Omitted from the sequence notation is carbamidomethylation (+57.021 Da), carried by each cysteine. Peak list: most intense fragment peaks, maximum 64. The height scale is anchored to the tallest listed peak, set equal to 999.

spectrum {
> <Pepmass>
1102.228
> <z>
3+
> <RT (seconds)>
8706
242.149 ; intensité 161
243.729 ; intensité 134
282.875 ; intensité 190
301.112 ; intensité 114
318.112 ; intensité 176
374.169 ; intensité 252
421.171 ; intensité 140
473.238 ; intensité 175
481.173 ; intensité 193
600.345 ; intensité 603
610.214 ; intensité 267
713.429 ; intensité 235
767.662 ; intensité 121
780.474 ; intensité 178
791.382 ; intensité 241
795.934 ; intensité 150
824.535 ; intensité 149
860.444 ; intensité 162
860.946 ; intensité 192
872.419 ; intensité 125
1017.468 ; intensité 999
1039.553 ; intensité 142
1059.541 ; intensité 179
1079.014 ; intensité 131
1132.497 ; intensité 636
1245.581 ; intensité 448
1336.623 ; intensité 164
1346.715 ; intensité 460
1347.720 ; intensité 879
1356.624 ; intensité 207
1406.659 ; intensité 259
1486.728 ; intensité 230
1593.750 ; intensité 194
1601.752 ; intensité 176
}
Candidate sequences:
1. LLRPGASYFNLNPFEVLQIDPEATDDELK, 90%
PTMs: none; Molecular formula: C150H230N36O48; Calculated monoisotopic mass: 3303.6663 Da; Backbone bonds with an ion: 8 of 28; Protein: DnaJ homolog subfamily C member 8 (DNAJC8, A0A671U310); Species: Sparus aurata; Neutral mass: 3303.662 Da
Matched peaks: {"y9": 1017.47, "y10": 1132.50, "b12": 1346.72, "y11": 1245.58, "internal PFE": 374.17, "y7": 791.38, "y13": 1486.73, "y12-NH3": 1356.62, "b15 2+ isotope": 860.95, "internal PFEV": 473.24, "b15 2+": 860.44, "b14 2+": 795.93}

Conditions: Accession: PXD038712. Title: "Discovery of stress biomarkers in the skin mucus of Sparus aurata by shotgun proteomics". In terms of species, the sample is from Sparus aurata. The protein sample was treated with trypsin for digestion. Spectrometer: Q Exactive.